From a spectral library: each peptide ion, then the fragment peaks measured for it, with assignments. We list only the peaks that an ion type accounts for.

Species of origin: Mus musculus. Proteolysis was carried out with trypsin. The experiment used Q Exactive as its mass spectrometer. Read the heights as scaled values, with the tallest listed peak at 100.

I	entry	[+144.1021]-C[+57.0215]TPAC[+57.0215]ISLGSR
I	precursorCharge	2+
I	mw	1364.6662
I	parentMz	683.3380
133.0430 13.3 imm(C(cam))
145.1080 46.6 intact tag
158.0920 10.3 y1-NH3
175.1190 36.3 y1
277.1450 38.5 a1
302.1460 7.2 y3-NH3
305.1400 50.0 b1
319.1720 7.8 y3
329.1270 21.2 int(PAC[+57.0215])
378.1930 8.2 a2
406.1870 11.5 b2
432.2560 7.7 y4
519.2890 12.2 y5
574.2790 8.0 b4
632.3730 9.2 y6
734.3060 7.2 b5
792.4050 14.7 y7
863.4420 14.1 y8
960.4930 100.0 y9
1061.5400 30.1 y10
Conf.: 0.99

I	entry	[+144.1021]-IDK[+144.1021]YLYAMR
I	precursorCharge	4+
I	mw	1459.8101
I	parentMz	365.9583
136.0760 100.0 imm(Y)
145.1090 33.5 intact tag
158.0920 14.1 y1-NH3
175.1190 41.1 y1
207.1130 7.0 int(YA-CO)
235.1080 5.2 int(YA)
258.1930 5.0 b1
289.1330 12.4 y2-NH3
306.1590 17.3 y2
323.2120 49.4 b3 2+
360.1700 4.3 y3-NH3
373.2200 28.8 b2
377.1960 38.3 y3
388.2310 4.8 int(DK[+144.1021])
404.7440 23.0 b4 2+
540.2590 20.8 y4
Conf.: 0.99